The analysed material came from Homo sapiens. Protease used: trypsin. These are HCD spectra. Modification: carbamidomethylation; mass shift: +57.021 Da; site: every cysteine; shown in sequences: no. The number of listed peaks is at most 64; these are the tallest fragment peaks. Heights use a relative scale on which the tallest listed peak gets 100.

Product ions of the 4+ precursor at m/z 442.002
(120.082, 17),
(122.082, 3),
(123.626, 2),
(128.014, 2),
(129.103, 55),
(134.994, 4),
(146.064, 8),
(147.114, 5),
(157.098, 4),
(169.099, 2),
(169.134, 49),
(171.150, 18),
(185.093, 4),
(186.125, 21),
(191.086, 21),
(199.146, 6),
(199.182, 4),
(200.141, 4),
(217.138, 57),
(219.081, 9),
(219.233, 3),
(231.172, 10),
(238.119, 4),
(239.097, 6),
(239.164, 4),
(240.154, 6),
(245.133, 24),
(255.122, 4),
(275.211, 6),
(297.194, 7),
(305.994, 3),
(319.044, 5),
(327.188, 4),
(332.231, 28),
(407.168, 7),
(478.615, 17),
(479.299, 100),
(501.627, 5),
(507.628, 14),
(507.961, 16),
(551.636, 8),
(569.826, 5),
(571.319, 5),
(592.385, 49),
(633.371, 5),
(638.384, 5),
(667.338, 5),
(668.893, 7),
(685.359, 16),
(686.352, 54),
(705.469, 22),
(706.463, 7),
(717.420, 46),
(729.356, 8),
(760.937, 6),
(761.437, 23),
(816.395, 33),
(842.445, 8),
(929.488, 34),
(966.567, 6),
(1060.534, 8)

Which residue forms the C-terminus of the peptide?
Lysine (K)

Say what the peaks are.
120.082: imm. F, 129.103: y1-H2O, 147.114: y1, 157.098: SP-CO internal, 169.099: PA internal, 185.093: SP internal, 186.125: GK internal, 191.086: MS-CO internal, 200.141: AK internal, 217.138: a2, 219.081: MS internal, 240.154: y4²⁺, 245.133: b2, 275.211: y2, 297.194: PAK internal, 332.231: y3, 478.615: y13³⁺, 479.299: y4, 507.628: y14³⁺, 507.961: y14³⁺+i, 592.385: y5, 633.371: y11²⁺, 668.893: y12²⁺, 705.469: y6, 717.420: y13²⁺, 760.937: y14²⁺, 929.488: b9, 1060.534: b10

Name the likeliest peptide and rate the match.
1) IMSPAKATEMLIFGKK - 99%